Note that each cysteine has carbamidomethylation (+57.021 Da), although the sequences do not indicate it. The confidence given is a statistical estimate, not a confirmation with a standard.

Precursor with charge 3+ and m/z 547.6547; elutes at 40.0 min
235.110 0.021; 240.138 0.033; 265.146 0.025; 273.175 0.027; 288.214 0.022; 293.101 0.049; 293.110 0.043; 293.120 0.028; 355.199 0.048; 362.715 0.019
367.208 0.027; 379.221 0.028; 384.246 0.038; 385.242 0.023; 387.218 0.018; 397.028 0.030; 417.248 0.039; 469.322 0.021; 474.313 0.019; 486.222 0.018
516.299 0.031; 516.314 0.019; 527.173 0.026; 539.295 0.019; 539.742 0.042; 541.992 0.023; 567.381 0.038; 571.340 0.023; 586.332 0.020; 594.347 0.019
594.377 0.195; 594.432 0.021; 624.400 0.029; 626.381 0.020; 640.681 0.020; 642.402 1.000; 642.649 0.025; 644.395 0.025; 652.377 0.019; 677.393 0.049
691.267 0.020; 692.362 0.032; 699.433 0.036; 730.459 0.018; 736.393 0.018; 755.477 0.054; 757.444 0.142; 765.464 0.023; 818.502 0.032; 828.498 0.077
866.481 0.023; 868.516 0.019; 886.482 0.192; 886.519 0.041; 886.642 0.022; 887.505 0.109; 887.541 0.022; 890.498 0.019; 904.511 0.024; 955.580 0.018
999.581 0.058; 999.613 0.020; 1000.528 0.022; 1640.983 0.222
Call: NRLPLYEIPKEIR (almost certain, 99%)
Elemental formula: C75H125N21O20; Share of listed intensity explained: 54%; Backbone bonds with an ion: 7 of 12; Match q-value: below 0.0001; Observed mass: 1639.942 Da
Assignments: y4^2+ 273.18, int PKE 355.20, b3-NH3 367.21, b6^2+ 379.22, y3 417.25, prec-NH3^3+ 541.99, b5 594.38, y5 642.40, b11^2+ 677.39, y6 755.48, b6 757.44, b7 886.48, b8 999.58

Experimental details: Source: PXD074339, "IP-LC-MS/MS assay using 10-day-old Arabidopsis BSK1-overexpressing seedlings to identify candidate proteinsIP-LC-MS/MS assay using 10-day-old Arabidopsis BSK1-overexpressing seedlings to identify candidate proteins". Sample source (organism): Arabidopsis thaliana. Recorded for this sample: material: seedlings; time: 10 days; extract: anti-GFP immunoprecipitation. The protein sample was treated with trypsin for digestion. Measured on timsTOF Pro (CID).